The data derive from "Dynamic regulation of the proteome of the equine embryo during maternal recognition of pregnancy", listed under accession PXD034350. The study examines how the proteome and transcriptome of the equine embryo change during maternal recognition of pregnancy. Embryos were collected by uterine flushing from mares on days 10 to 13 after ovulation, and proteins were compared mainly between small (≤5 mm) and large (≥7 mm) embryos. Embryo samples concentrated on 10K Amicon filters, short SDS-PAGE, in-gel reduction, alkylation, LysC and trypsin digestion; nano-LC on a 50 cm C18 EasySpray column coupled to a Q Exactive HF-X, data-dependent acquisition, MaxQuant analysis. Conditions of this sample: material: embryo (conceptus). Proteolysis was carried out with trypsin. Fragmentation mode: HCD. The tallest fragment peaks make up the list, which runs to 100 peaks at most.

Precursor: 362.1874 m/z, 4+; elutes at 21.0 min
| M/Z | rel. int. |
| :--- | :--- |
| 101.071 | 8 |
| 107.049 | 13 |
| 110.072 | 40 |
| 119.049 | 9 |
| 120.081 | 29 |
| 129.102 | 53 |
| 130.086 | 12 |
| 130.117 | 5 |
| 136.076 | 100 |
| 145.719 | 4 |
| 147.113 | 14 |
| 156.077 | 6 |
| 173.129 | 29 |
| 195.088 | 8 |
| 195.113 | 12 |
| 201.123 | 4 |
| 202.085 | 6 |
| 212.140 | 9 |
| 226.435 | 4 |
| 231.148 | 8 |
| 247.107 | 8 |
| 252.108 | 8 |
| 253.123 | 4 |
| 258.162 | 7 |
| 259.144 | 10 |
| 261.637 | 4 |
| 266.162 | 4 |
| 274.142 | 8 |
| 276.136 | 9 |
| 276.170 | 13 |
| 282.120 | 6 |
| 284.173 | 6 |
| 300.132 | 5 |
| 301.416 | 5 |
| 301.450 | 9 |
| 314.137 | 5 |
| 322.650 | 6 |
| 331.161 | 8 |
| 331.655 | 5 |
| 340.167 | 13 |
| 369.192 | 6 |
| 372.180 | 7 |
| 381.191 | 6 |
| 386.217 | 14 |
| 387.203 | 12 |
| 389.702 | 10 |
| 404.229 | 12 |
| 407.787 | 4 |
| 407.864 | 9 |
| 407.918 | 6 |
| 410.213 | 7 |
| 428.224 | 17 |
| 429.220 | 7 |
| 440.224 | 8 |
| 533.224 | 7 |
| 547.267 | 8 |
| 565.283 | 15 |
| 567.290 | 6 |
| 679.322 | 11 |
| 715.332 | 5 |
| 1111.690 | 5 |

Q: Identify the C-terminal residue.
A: Lysine (K).

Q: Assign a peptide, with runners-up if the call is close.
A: KFQYTVNHSGHK
Reliability: 99%

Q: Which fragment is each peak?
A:
- 101.071: Q immonium
- 110.072: H immonium
- 120.081: F immonium
- 129.102: y1-H2O
- 130.086: y1-NH3
- 136.076: Y immonium
- 147.113: y1
- 173.129: int TV-CO
- 195.088: int GH
- 201.123: int TV
- 252.108: int NH
- 258.162: b2-H2O
- 259.144: b2-NH3
- 266.162: y2-H2O
- 274.142: y5-H2O++
- 276.136: int FQ
- 276.170: b2
- 282.120: int HSG
- 284.173: y2
- 331.161: y6-H2O++
- 331.655: y6-NH3++
- 340.167: y6++
- 381.191: y7-NH3++
- 386.217: b3-H2O
- 387.203: b3-NH3
- 389.702: y7++
- 404.229: b3
- 410.213: y4-H2O
- 428.224: y4
- 440.224: y8++
- 547.267: y5-H2O
- 565.283: y5
- 567.290: b4
- 679.322: y6